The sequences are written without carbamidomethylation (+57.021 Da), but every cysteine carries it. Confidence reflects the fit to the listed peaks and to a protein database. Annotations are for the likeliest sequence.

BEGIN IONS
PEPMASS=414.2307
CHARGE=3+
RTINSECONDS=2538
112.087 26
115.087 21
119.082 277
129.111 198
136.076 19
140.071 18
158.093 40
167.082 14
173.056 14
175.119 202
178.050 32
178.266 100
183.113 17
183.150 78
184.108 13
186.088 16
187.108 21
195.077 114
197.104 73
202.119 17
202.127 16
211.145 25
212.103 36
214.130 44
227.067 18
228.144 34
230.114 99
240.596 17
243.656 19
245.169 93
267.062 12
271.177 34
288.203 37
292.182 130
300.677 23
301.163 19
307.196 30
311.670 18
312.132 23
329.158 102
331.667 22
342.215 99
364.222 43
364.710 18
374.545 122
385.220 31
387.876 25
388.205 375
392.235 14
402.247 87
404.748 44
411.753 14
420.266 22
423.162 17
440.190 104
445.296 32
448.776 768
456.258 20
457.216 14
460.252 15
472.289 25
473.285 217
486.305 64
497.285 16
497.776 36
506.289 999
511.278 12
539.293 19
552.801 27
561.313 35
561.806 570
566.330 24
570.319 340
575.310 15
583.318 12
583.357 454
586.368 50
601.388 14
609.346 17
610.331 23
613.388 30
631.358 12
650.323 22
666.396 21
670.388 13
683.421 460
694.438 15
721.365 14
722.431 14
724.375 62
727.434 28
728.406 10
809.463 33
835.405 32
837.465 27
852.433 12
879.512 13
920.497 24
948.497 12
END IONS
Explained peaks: y1 at 175.119 | y2 at 288.203 | y3 at 402.247 | y4 at 473.285 | y5 at 586.368 | y6 at 683.421 | y6^2 at 342.215 | y7^2 at 420.266 | y8^2 at 448.776 | y9^2 at 506.289 | y10^2 at 570.319 | b2 at 230.114 | y1-NH3 at 158.093 | y2-NH3 at 271.177 | y3-NH3 at 385.220 | y4-NH3 at 456.258 | y6-NH3 at 666.396 | y7-NH3^2 at 411.753 | y8-NH3 at 879.512 | y9-H2O^2 at 497.285 | y9-NH3^2 at 497.776 | y10-H2O^2 at 561.313 | y10-NH3^2 at 561.806 | b2-H2O at 212.103 | a2 at 202.119 | DG internal at 173.056 | PI-CO internal at 183.150 | AN internal at 186.088 | PI internal at 211.145 | GR internal at 214.130 | DGR internal at 329.158 | QDGR internal at 457.216 | imm R-NH3 at 112.087
Possible identities:
#1 TQDGRPIANLR (confidence 0.99)
Modifications: none | Elemental formula: C51H89N19O17 | Mass error: +1.5 ppm | Protein match: Single-stranded DNA-binding protein (ssb, Q2K8E4) | Position in protein: 23-33 | Species: Rhizobium etli | Precursor neutral mass: 1239.670 Da | Residues the ladder does not order: none

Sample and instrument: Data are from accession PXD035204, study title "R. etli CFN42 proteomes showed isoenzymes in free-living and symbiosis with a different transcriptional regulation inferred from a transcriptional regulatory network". The sample comes from Rhizobium etli CFN 42. Recorded for this sample: strain: CFN42; material: free-living cells; setting: free-living culture; time: 6 h growth; medium: minimal medium with ammonium chloride and succinate. The peptides result from digestion with trypsin. Tandem mass spectra were obtained on LTQ by means of HCD fragmentation.